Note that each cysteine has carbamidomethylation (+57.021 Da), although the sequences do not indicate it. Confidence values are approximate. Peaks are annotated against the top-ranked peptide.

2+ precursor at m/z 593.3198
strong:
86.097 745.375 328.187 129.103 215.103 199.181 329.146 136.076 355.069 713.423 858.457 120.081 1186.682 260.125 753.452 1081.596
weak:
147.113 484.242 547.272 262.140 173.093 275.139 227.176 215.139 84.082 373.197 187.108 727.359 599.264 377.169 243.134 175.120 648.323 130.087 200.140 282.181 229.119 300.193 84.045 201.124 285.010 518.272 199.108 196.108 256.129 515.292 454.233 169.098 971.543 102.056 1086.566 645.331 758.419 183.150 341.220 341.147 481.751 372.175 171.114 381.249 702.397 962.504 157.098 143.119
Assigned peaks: 84.082 (immonium K-NH3), 86.097 (immonium L/I), 129.103 (y1-H2O), 130.087 (y1-NH3), 143.119 (internal GL-CO), 147.113 (y1), 171.114 (internal GL), 187.108 (a2), 199.108 (internal PT), 199.181 (internal IL-CO), 201.124 (internal DI-CO), 215.103 (b2), 227.176 (internal IL), 229.119 (internal DI), 256.129 (internal PTG), 262.140 (y2), 300.193 (a3), 328.187 (b3), 377.169 (y3), 484.242 (internal PTGLD), 547.272 (y5), 599.264 (internal PTGLDD), 648.323 (y6), 727.359 (y7-H2O), 745.375 (y7), 858.457 (y8), 971.543 (y9), 1086.566 (y10)
Hits:
1. VDILPTGLDDK (confidence 99%)
Modified residues: none
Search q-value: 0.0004
From protein: Amine oxidase (SMACR_08598, A0A8S8ZVK4)
Neutral mass: 1184.625 Da
Stretches of unproven order: G7-L8

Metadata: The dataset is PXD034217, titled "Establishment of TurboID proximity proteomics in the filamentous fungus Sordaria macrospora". Origin (species): Sordaria macrospora. Recorded for this sample: material: mycelium; medium: Sordaria Westergaard's medium with 50 nM biotin and 40 mg/L arginine; time: 4 days growth; treatment: biotin boost 10 µM, 30 min; extract: biotin affinity purification (Strep-Tactin). Cleavage enzyme: trypsin. Spectra from Q Exactive HF. Peaks come from MaxQuant's processed lists, in which most multiply charged fragments are given as 1+.